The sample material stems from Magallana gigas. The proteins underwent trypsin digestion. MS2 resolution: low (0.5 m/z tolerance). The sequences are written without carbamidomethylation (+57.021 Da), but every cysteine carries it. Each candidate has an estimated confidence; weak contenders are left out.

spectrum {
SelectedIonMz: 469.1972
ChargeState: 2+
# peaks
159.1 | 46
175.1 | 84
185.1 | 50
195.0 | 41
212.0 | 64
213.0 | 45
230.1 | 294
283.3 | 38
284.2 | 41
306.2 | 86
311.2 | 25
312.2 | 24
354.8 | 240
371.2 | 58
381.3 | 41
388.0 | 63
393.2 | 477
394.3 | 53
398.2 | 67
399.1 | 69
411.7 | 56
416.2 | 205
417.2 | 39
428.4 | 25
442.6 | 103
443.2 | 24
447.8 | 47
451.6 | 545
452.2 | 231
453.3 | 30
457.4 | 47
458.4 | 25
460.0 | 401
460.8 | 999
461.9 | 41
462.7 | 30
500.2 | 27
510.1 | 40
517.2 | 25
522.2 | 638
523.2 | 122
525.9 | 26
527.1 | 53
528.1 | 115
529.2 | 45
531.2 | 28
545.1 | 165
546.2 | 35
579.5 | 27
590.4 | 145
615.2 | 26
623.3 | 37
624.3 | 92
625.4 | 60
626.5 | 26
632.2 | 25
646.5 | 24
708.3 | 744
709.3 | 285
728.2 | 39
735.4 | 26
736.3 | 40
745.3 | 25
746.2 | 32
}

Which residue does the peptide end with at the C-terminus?
Arginine, symbol R.

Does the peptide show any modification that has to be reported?
Negative.

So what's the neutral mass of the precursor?
Result 936.380 Da; calc: (m/z − 1.00728) × 2.

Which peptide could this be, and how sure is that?
DNWESMR
Confidence: 99%
Also possible: none

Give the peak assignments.
- imm. W, 159.1
- y1, 175.1
- b2-H2O, 212.0
- b2, 230.1
- y2, 306.2
- y5++, 354.8
- y3, 393.2
- y3 13C, 394.3
- b3-H2O, 398.2
- b3-NH3, 399.1
- b3, 416.2
- b3 13C, 417.2
- p-H2O++, 460.0
- a4, 517.2
- y4, 522.2
- y4 13C, 523.2
- b4-H2O, 527.1
- b4-NH3, 528.1
- b4-NH3 13C, 529.2
- b4, 545.1
- b4 13C, 546.2
- b5-NH3, 615.2
- b5, 632.2
- y5, 708.3
- y5 13C, 709.3
- b6-H2O, 745.3
- b6-NH3, 746.2

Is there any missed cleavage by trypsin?
None.

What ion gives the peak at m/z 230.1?
Peak m/z 230.1 -> b2: the first 2 residues (DN), charge 1+.

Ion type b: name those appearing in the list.
b2, b3, b4 and b5.

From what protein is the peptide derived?
Integrin alpha second immunoglobulin-like domain-containing protein (A0A8W8M8W7), residues 567 to 573 (other genes whose proteins hold it: 1).